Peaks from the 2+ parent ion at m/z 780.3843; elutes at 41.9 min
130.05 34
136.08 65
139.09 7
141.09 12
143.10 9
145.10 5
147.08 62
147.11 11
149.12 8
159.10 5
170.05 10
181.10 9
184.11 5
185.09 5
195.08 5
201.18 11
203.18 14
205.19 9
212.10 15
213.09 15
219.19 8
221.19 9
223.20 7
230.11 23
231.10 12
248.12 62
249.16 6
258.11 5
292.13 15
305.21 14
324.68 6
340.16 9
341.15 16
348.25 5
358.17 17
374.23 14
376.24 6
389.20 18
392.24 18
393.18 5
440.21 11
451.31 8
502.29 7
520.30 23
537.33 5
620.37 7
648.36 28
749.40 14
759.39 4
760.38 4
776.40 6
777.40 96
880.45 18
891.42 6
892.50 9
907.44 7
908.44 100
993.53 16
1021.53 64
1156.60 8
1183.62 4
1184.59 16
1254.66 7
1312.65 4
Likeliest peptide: (itraq8)-SQQEMLYQTQ
Conf.: near certain, 99%
Modified residues: an iTRAQ 8-plex tag on the N-terminus; Theoretical neutral mass: 1558.7604 Da; Precursor error: -4.1 ppm; Intensity explained: 69%; Cleavage: one end was not made by the enzyme; Order taken from the database: none
Matched peaks: b5 (908.44), b4 (777.40), imm. Y (136.08), b6 (1021.53), y1 (147.08), y2 (248.12), y1-NH3 (130.05), b3 (648.36), y2-H2O (230.11), b2 (520.30), b1 (392.24), a5 (880.45), y3-H2O (358.17), a6 (993.53), b7 (1184.59), int. YQ (292.13), a4 (749.40), y2-NH3 (231.10), a7 (1156.60), b2-H2O (502.29), a3 (620.37), b5-NH3 (891.42), int. QE (258.11), int. YQT (393.18), b4-NH3 (760.38), b4-H2O (759.39), b8 (1312.65)

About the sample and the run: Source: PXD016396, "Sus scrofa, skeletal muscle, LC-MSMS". The sample originates from Sus scrofa domesticus. Sample details: run type: fraction series; strain: Duroc x Landrace x Large White crossbred; material: longissimus dorsi skeletal muscle; multiplexed diets: control (1.31% lysine), lysine deficiency (0.83% lysine), lysine rescue, pooled reference; fraction: 8. Digestion enzyme: trypsin. Instrument used: Orbitrap Fusion. Fragmentation used: HCD.